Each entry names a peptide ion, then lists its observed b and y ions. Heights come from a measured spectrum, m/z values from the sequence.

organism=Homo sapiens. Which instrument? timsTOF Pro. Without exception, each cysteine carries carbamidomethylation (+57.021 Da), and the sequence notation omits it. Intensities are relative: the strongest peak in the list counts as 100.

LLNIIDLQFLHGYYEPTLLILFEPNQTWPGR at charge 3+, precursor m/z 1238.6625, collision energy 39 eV
329.193	33	y3+
616.296	100	y10++
616.320	41	y5+
795.497	86	b7+
941.515	65	y16++
955.474	58	y8+
1084.517	19	y9+
1129.117	72	b19++
1185.659	56	b20++
1231.585	54	y10+
1242.201	7	b21++
1380.257	35	b23++

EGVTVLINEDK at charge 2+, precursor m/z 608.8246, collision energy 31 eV
387.187	100	b4+
486.256	90	b5+
505.225	78	y4+
599.340	39	b6+
618.309	34	y5+
731.393	8	y6+
955.509	41	b9+
1030.578	22	y9+

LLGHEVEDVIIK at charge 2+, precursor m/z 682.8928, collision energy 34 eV
227.175	59	b2+
260.197	55	y2+
284.197	70	b3+
373.281	49	y3+
421.256	61	b4+
472.349	67	y4+
550.298	53	b5+
587.376	66	y5+
649.367	36	b6+
716.419	39	y6+
778.409	32	b7+
815.487	55	y7+
893.436	40	b8+
944.530	100	y8+
992.505	55	b9+
1081.589	40	y9+
1105.589	32	b10+
1138.610	50	y10+
1218.673	34	b11+

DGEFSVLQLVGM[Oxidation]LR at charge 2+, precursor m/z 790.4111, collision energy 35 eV
435.238	60	y3+
492.260	45	y4+
536.199	99	b5+
591.328	36	y5+
635.267	69	b6+
704.412	44	y6+
748.351	100	b7+
832.471	60	y7+
876.410	33	b8+
945.555	53	y8+
989.494	40	b9+
1131.655	56	y10+
1278.724	25	y11+

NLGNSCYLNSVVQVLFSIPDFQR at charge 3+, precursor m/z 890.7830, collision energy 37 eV
331.666	100	y5++
450.246	82	y3+
505.259	10	y8++
662.326	50	y5+
775.410	64	y6+
809.325	30	b7+
862.442	21	y7+
1009.510	41	y8+
1122.594	34	y9+
1123.484	54	b10+
1222.552	71	b11+
1321.620	19	b12+

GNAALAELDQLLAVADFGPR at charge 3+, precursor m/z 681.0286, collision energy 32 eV
314.146	57	b4+
476.262	42	y4+
498.267	59	b6+
591.289	100	y5+
627.310	70	b7+
662.326	43	y6+
761.394	46	y7+
832.431	41	y8+
855.421	50	b9+
945.515	53	y9+
1096.563	69	b11+

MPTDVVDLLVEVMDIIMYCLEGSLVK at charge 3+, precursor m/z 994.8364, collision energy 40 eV
330.148	88	b3+
359.265	58	y3+
656.836	100	y11++
745.445	77	y7+
758.339	66	b7+
770.891	42	y13++
905.476	15	y8+
1068.539	23	y9+
1083.575	46	b10+
1199.580	68	y10+
1212.618	27	b11+
1312.664	17	y11+

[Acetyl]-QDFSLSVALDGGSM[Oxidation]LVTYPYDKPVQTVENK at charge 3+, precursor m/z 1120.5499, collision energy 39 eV
718.373	20	y6+
720.320	42	b6+
819.388	26	b7+
1003.509	6	b9+
1064.535	20	y18++
1093.046	19	y19++
1121.557	100	y20++
1271.131	16	y23++
1272.104	25	b23++
1364.181	12	y25++
1595.287	33	y29++

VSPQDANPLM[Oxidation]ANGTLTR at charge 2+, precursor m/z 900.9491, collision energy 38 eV
284.160	55	b3+
412.219	49	b4+
490.298	43	y4+
527.246	91	b5+
547.320	45	y5+
598.283	34	b6+
661.363	31	y6+
712.326	55	b7+
732.400	39	y7+
809.379	93	b8+
879.435	20	y8+
922.463	84	b9+
992.519	58	y9+
1069.498	100	b10+
1089.572	26	y10+
1203.615	60	y11+
1274.652	39	y12+
1389.679	37	y13+
1517.738	9	y14+